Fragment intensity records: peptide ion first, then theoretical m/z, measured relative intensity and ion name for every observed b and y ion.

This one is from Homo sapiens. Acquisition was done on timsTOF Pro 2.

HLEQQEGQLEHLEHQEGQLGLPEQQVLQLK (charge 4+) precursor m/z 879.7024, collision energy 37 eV
388.255 16 y3
501.340 26 y4
541.814 100 y9 2+
598.356 26 y10 2+
600.408 8 y5
626.867 34 y11 2+
683.409 23 y12 2+
721.855 25 b12 2+
728.466 20 y6
765.353 11 b6
856.525 16 y7
950.433 11 b8
983.456 21 b16 2+
985.568 20 y8
1063.517 12 b9
1075.996 32 b18 2+
1082.620 36 y9
1132.538 27 b19 2+
1161.049 34 b20 2+
1162.621 14 y20 2+
1195.704 20 y10
1217.591 16 b21 2+
1252.726 17 y11
1365.810 16 y12

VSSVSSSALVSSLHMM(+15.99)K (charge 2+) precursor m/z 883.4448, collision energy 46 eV
425.189 34 y3
705.341 100 b8
917.494 58 b10
1219.617 92 y11
1306.649 66 y12
1393.681 9 y13

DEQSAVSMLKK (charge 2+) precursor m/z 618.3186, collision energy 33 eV
373.135 54 b3
460.167 100 b4
531.205 47 b5
606.364 52 y5
630.273 59 b6
705.433 26 y6
776.470 65 y7
863.502 32 y8
991.560 45 y9